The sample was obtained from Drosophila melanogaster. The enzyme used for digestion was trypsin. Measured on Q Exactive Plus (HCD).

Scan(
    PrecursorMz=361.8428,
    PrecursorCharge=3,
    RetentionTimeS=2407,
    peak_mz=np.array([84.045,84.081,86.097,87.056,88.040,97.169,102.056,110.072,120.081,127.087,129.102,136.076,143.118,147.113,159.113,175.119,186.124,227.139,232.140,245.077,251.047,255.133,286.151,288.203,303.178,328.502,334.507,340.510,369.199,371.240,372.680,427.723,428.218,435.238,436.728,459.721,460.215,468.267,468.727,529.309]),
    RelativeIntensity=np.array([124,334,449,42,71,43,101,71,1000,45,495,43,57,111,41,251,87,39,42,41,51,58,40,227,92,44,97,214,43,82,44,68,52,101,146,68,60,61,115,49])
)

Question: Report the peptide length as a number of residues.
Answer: The peptide has 8 residues.

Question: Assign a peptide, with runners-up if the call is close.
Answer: FKDEEM(+15.99)IR, 99%

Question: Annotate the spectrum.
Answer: 120.08 = imm. F, 86.10 = imm. L/I, 84.08 = imm. K-NH3, 175.12 = y1, 288.20 = y2, 340.51 = parent-CH4SO+++, 436.73 = y7-CH4SO++, 84.05 = imm. E-H2O, 468.73 = y7++, 435.24 = y3, 102.06 = imm. E, 371.24 = y3-CH4SO, 88.04 = imm. D, 459.72 = y7-H2O++, 460.22 = y7-NH3++, 245.08 = internal DE